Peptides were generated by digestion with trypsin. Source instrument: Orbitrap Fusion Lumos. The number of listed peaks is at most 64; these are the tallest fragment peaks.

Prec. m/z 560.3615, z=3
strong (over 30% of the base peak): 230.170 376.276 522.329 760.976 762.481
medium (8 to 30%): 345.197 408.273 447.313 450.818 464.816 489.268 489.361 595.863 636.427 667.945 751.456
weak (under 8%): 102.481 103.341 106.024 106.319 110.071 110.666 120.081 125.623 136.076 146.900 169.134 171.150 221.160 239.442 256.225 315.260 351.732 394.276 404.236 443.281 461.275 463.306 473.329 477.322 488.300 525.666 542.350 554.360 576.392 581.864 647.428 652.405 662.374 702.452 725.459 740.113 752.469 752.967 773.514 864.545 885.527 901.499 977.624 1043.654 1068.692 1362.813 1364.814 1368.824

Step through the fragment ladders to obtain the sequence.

The precursor is at m/z 560.3615, its charge is 3+, and its neutral mass is 1678.063 Da.

y series, C-terminal residue first, counted from water plus a proton (19.018):
y1 376.276: +357.258 = K(+229.16)
y2 489.361: +113.085 = L/I
y3 636.427: +147.066 = F
y4 751.456: +115.029 = D
y5 864.545: +113.089 = L/I
y6 977.624: +113.079 = L/I
What remains between the final y ion and the whole peptide (MH+)? 701.45 = a gap, perhaps D + K(+229.16), after taking off the terminal +229.16

The b-ion series, read from the N-terminus, with a start of 1.007 (one proton):
b1 345.197: +344.190 = D with the terminal +229.16
b2 702.452: +357.255 = K(+229.16)
b? 1043.654: +341.202 = a gap of unknown composition
Remaining mass between the last b ion and MH+ - H2O: 617.41 = a gap of unknown composition

The matching peptide is (+229.16)-DK(+229.16)LLDFIK(+229.16); 1678.064 Da is its calculated mass. The steps do not tell L from I, so the letters chosen there are not shown by the ladders.

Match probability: 0.99
Annotation: imm F (120.081); intact tag (230.170); b1 (345.197); b2 2+ (351.732); y1 (376.276); b3 2+ (408.273); b4 2+ (464.816); internal LLDF (489.268); y2 (489.361); b5 2+ (522.329); precursor-H2O 3+ (554.360); b6 2+ (595.863); y3 (636.427); b7 2+ (652.405); y7 2+ (667.945); b2 (702.452); y4 (751.456); y5 (864.545); y6 (977.624); b5 (1043.654)